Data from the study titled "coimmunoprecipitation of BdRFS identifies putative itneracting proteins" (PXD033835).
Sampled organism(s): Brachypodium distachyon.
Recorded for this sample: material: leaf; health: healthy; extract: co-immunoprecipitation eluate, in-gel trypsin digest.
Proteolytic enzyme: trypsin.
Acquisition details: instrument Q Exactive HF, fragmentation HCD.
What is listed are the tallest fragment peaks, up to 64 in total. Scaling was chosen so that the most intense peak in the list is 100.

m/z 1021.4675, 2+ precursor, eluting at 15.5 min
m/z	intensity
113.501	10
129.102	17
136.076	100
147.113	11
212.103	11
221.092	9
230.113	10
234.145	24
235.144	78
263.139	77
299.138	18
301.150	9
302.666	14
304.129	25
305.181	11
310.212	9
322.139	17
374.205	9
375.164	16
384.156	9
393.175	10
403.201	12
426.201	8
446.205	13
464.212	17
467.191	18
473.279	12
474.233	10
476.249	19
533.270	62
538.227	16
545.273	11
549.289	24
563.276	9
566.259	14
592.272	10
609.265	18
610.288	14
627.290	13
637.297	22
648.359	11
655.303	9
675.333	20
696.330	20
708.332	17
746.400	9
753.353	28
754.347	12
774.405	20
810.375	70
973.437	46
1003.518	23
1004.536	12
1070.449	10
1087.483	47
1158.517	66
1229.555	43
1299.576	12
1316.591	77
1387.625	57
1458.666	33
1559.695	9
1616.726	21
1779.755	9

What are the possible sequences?
VYYGTAASAANYGGYGGNASK
Estimated confidence: very strong

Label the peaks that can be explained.
147.113 is y1 | 234.145 is y2 | 305.181 is y3 | 476.249 is y5 | 533.270 is y6 | 696.330 is y7 | 753.353 is y8 | 810.375 is y9 | 973.437 is y10 | 1087.483 is y11 | 1158.517 is y12 | 1229.555 is y13 | 1316.591 is y14 | 1387.625 is y15 | 1458.666 is y16 | 1559.695 is y17 | 1616.726 is y18 | 263.139 is b2 | 426.201 is b3 | 655.303 is b6 | 129.102 is y1-18 | 1070.449 is y11-17 | 1299.576 is y14-17 | 566.259 is b5-18 | 637.297 is b6-18 | 708.332 is b7-18 | 235.144 is a2 | 212.103 is internal GTA-18 | 221.092 is internal YG | 230.113 is internal GTA | 301.150 is internal GTAA | 304.129 is internal YGT-18 | 322.139 is internal YGT | 384.156 is internal YYG | 393.175 is internal YGTA | 136.076 is imm Y

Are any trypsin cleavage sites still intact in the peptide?
Missed sites: 0.

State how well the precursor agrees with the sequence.
The deviation from the calculated m/z of 1021.4661 is +1.3 ppm.

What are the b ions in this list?
b2, b3 and b6.

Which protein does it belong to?
PsbP C-terminal domain-containing protein (LOC100843794, I1I8E7), residues 76 to 96.